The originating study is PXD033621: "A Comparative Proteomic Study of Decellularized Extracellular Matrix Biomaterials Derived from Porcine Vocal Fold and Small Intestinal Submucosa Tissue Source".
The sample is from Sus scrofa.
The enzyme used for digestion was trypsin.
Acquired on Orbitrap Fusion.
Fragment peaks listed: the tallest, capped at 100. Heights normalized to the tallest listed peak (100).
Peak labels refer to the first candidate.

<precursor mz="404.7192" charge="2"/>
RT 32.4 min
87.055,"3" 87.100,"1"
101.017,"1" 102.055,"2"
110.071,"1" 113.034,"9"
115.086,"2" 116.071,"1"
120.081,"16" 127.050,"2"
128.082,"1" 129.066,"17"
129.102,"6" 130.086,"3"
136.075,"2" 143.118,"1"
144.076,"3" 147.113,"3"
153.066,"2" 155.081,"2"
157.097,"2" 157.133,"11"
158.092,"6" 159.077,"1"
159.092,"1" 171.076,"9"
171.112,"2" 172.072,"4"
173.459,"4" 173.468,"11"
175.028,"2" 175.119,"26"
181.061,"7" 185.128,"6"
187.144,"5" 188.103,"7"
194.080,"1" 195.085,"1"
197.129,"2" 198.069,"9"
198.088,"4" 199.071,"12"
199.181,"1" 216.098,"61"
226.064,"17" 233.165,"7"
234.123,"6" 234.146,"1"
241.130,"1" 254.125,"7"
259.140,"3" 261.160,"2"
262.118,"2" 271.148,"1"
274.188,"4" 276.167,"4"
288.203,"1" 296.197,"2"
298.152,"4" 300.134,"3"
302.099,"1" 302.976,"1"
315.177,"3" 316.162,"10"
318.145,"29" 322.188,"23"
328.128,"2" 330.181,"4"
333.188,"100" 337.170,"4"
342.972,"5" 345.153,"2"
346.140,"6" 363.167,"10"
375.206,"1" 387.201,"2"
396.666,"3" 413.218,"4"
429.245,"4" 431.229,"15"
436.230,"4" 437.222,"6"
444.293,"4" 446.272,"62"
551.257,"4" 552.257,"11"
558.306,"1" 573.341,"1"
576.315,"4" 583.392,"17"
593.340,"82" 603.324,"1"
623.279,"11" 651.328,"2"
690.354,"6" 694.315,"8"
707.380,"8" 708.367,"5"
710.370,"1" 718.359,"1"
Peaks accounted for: imm N at 87.06 | imm F at 120.08 | int(LG-CO) at 143.12 | y1-NH3 at 158.09 | int(GT) at 159.08 | int(LG) at 171.11 | y1 at 175.12 | a2 at 188.10 | b2-H2O at 198.09 | b2-NH3 at 199.07 | b2 at 216.10 | int(FL-CO) at 233.17 | int(NF-CO) at 234.12 | y2-NH3 at 259.14 | int(FL) at 261.16 | int(NF) at 262.12 | y2 at 276.17 | y3-H2O at 315.18 | y3-NH3 at 316.16 | y3 at 333.19 | b3-H2O at 345.15 | b3-NH3 at 346.14 | b3 at 363.17 | int(NFL) at 375.21 | y4-NH3 at 429.25 | y4 at 446.27 | y5-NH3 at 576.32 | y5 at 593.34 | y6-NH3 at 690.35 | y6 at 707.38
Candidate: TNFLGTR
Confidence: 99%
Not ruled out: none found
Molecular formula: C35H57N11O11; Error: -0.1 ppm; Explained intensity: 57%; Precursor neutral mass: 807.424 Da; Residues the ladder does not order: none